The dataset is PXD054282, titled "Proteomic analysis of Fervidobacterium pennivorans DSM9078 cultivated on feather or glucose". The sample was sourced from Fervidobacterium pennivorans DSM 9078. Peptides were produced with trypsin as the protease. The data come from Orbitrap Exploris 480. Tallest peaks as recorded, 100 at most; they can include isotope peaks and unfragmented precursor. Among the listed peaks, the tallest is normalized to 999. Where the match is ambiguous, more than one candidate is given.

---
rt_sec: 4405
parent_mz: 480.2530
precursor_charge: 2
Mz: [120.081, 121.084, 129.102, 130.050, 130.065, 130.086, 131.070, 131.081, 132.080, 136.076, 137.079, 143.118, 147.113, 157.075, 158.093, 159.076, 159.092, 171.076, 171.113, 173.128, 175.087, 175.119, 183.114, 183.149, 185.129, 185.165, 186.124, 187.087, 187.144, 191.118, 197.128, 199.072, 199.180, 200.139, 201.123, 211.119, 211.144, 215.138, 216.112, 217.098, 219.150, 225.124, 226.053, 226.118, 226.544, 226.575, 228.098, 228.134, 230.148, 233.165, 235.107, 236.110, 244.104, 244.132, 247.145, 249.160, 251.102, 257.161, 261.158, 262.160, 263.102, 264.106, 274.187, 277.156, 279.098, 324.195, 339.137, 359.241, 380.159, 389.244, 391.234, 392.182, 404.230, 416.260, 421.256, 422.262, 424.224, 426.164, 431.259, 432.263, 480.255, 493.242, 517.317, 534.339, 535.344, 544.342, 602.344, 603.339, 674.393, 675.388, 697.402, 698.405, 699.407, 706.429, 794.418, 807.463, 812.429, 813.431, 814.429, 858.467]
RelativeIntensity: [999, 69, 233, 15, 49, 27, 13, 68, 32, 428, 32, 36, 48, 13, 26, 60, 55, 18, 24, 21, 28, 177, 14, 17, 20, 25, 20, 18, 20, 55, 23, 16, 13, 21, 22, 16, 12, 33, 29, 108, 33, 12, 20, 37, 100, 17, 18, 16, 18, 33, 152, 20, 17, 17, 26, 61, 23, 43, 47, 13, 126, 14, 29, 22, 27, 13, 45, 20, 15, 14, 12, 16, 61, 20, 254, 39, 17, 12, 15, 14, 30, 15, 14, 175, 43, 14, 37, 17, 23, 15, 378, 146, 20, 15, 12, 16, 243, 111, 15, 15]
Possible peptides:
1. FDYIFVR [99%]
PTMs: none | Error: +0.2 ppm | Matched intensity: 69% | Cleavages seen: 6 of 6 | From protein: Cell wall-associated hydrolase, invasion-associated protein (Ferpe_1215, H9UCR0) | Protein positions: 56-62 | Protein's organism: Fervidobacterium pennivorans | Neutral mass: 958.491 Da
Peak labels: 120.081 -> Imm-F, 121.084 -> Imm-F 13C, 136.076 -> Imm-Y, 137.079 -> Imm-Y 13C, 158.093 -> y1-NH3, 175.119 -> y1, 219.150 -> FV-CO internal, 233.165 -> IF-CO internal, 235.107 -> a2, 236.110 -> a2 13C, 247.145 -> FV internal, 249.160 -> YI-CO internal, 251.102 -> DY-CO internal, 257.161 -> y2-NH3, 261.158 -> IF internal, 262.160 -> IF internal 13C, 263.102 -> b2, 264.106 -> b2 13C, 274.187 -> y2, 277.156 -> YI internal, 279.098 -> DY internal, 392.182 -> DYI internal, 404.230 -> y3-NH3, 421.256 -> y3, 422.262 -> y3 13C, 424.224 -> YIF internal, 426.164 -> b3, 480.255 -> prec 2+, 517.317 -> y4-NH3, 534.339 -> y4, 535.344 -> y4 13C, 697.402 -> y5, 698.405 -> y5 13C, 699.407 -> y5 13C2, 794.418 -> y6-H2O, 812.429 -> y6, 813.431 -> y6 13C, 814.429 -> y6 13C2